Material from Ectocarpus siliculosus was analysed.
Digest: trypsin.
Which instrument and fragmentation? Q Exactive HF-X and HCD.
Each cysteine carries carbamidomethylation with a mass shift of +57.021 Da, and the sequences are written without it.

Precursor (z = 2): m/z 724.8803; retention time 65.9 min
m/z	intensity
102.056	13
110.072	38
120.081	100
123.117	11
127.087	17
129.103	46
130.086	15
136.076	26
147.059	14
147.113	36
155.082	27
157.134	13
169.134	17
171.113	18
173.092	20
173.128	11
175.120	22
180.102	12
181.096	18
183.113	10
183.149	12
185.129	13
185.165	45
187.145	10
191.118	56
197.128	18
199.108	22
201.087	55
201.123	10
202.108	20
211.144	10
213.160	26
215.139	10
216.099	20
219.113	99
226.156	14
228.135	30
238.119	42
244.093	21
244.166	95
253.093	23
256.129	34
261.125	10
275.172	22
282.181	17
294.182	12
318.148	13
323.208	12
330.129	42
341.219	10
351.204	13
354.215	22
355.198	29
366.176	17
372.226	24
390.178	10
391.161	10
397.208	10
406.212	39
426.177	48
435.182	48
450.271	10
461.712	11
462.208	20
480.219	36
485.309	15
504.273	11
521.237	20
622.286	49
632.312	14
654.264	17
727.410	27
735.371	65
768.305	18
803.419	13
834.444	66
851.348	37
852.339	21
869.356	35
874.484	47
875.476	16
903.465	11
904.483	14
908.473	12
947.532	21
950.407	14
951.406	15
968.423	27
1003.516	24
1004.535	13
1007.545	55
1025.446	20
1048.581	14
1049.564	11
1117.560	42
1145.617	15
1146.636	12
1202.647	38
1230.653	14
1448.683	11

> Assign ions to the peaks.
102.06 (Imm-E); 120.08 (Imm-F); 129.10 (y1-H2O+); 130.09 (y1-NH3+); 147.11 (y1+); 191.12 (a2+); 219.11 (b2+); 226.16 (y2-H2O+); 244.17 (y2+); 354.22 (y3-H2O+); 355.20 (y3-NH3+); 372.23 (y3+); 390.18 (FNQ internal); 391.16 (NEF internal); 485.31 (y4+); 727.41 (y6+); 874.48 (y7+); 1003.52 (y8+); 1117.56 (y9+); 1230.65 (y10+)

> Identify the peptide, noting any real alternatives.
FALNEFNQIQPK
Reliability: almost certain
Other possibilities: nothing close

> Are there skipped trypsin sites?
Missed cleavages: none.

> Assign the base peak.
At m/z 120.081 the ion is Imm-F, which denotes the immonium ion of phenylalanine.

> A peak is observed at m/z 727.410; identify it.
m/z 727.410 is due to y6+, that is, the last 6 residues (NQIQPK), charge 1+.